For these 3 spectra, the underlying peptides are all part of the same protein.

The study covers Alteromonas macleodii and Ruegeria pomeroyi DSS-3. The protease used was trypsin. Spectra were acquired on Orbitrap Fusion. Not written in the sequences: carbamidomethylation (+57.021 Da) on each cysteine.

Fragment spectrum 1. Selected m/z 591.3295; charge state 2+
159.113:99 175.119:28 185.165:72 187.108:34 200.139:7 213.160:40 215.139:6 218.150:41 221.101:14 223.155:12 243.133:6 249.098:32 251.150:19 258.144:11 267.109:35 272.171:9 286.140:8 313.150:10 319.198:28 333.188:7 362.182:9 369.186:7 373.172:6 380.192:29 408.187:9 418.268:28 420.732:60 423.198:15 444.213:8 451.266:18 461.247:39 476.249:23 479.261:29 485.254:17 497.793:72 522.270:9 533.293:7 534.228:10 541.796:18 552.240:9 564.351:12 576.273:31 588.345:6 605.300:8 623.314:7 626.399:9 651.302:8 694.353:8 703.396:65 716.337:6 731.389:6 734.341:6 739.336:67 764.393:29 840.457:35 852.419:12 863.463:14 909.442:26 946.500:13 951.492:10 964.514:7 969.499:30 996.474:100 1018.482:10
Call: VLEHLGDVTAK - high, 99%
Annotated peaks:
218.150	y(2)
319.198	y(3)
418.268	y(4)
533.293	y(5)
703.396	y(7)
840.457	y(8)
420.732	y(8)(2+)
969.499	y(9)
485.254	y(9)(2+)
541.796	y(10)(2+)
213.160	b(2)
479.261	b(4)
764.393	b(7)
863.463	b(8)
964.514	b(9)
200.139	y(2)-H2O
258.144	y(5)-H2O(2+)
951.492	y(9)-H2O
476.249	y(9)-H2O(2+)
461.247	b(4)-H2O
946.500	b(9)-H2O
185.165	a(2)
451.266	a(4)
215.139	int(LE-CO)
223.155	int(HL-CO)
243.133	int(LE)
249.098	int(EH-H2O)
251.150	int(HL)
267.109	int(EH)
286.140	int(LGD)
362.182	int(LEH-H2O)
373.172	int(GDVT)
380.192	int(LEH)
423.198	int(HLGD)

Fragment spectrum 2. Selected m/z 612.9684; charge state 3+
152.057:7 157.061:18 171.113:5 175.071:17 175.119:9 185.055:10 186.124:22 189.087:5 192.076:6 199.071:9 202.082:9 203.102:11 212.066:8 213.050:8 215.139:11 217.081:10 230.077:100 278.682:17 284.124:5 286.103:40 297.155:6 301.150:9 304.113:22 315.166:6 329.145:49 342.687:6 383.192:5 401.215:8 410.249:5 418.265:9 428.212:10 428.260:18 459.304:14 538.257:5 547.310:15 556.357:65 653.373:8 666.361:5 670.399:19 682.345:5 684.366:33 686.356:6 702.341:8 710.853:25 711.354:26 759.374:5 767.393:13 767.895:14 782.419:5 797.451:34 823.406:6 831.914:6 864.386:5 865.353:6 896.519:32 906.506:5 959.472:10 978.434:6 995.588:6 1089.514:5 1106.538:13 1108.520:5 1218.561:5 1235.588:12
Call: SSEIGKEFCENPGVRK - high, 99%
Annotated peaks:
459.304	y(4)
556.357	y(5)
278.682	y(5)(2+)
670.399	y(6)
959.472	y(8)
1106.538	y(9)
1235.588	y(10)
682.345	y(11)(2+)
710.853	y(12)(2+)
767.393	y(13)(2+)
831.914	y(14)(2+)
175.071	b(2)
304.113	b(3)
653.373	y(6)-NH3
782.419	y(7)-NH3
1089.514	y(9)-NH3
1218.561	y(10)-NH3
702.341	y(12)-NH3(2+)
823.406	y(14)-NH3(2+)
157.061	b(2)-H2O
286.103	b(3)-H2O
297.155	int(GKE-H2O)
315.166	int(GKE)
410.249	int(PGVR)
711.354	y(12)(2+) M+1
767.895	y(13)(2+) M+1
Probably co-isolated: DNVVIHEGTLK [z=2] - b(2) 230.077, b(3) 329.145, y(4) 418.265, b(4) 428.212, y(5) 547.310, y(6) 684.366, y(7) 797.451, y(8) 896.519, y(9) 995.588

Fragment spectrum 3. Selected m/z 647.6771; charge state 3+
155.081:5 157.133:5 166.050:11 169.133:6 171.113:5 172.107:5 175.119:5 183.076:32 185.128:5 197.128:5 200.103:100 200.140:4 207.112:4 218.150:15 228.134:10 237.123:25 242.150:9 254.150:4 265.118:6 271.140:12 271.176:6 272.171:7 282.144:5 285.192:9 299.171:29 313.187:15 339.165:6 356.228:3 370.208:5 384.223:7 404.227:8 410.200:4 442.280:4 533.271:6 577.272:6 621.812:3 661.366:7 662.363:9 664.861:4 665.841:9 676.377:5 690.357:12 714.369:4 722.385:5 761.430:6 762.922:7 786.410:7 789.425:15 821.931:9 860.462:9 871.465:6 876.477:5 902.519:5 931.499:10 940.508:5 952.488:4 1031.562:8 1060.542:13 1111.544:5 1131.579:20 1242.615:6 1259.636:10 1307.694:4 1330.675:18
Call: AQVAGAIAQAEAAQKEWAK - high, 99%
Annotated peaks:
218.150	y(2)
404.227	y(3)
533.271	y(4)
661.366	y(5)
789.425	y(6)
860.462	y(7)
931.499	y(8)
1060.542	y(9)
1131.579	y(10)
1259.636	y(11)
1330.675	y(12)
665.841	y(12)(2+)
722.385	y(13)(2+)
786.410	y(15)(2+)
821.931	y(16)(2+)
871.465	y(17)(2+)
200.103	b(2)
299.171	b(3)
370.208	b(4)
200.140	y(2)-H2O
1242.615	y(11)-NH3
621.812	y(11)-NH3(2+)
183.076	b(2)-NH3
282.144	b(3)-NH3
410.200	b(5)-NH3
172.107	a(2)
271.176	a(3)
157.133	int(AI-CO)
171.113	int(VA)
185.128	int(AI)
228.134	int(QV)
242.150	int(GAI)
271.140	int(AQA)
313.187	int(IAQ)
384.223	int(AIAQ)

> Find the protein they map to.
Succinate-semialdehyde dehydrogenase (gabD-2, Q5LN84, Ruegeria pomeroyi).

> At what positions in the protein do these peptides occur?
AQVAGAIAQAEAAQKEWAK (68-86), SSEIGKEFCENPGVRK (234-249), VLEHLGDVTAK (361-371).

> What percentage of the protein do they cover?
46 of 503 residues; coverage 9%.